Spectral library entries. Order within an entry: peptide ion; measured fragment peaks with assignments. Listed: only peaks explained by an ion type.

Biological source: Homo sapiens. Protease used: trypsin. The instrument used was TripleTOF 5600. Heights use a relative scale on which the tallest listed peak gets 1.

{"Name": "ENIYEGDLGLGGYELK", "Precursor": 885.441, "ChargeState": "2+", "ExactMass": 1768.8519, "x": [86.0972, 216.1021, 226.0869, 227.0679, 244.0970, 339.1743, 350.1341, 357.1835, 371.2354, 389.2419, 502.2342, 503.2240, 524.2769, 552.3091, 609.3273, 649.3201, 666.3584, 779.4277, 836.4555, 931.5294, 949.5172, 1064.5522, 1250.6169, 1413.6786], "h": [0.34, 0.13, 0.63, 0.13, 1.00, 0.23, 0.16, 0.28, 0.15, 0.10, 0.16, 0.11, 0.12, 0.23, 0.11, 0.15, 0.42, 0.29, 0.48, 0.15, 0.11, 0.18, 0.52, 0.52], "assignment": ["imm. L/I", "a2", "b2-H2O", "b2-NH3", "b2", "b3-H2O", "int. YEG", "b3", "y3-H2O", "y3", "b4-H2O", "b4-NH3", "y10-NH3++", "y4", "y5", "y6-NH3", "y6", "y7", "y8", "y9-H2O", "y9", "y10", "y12", "y13"]}
Estimated probability: 0.99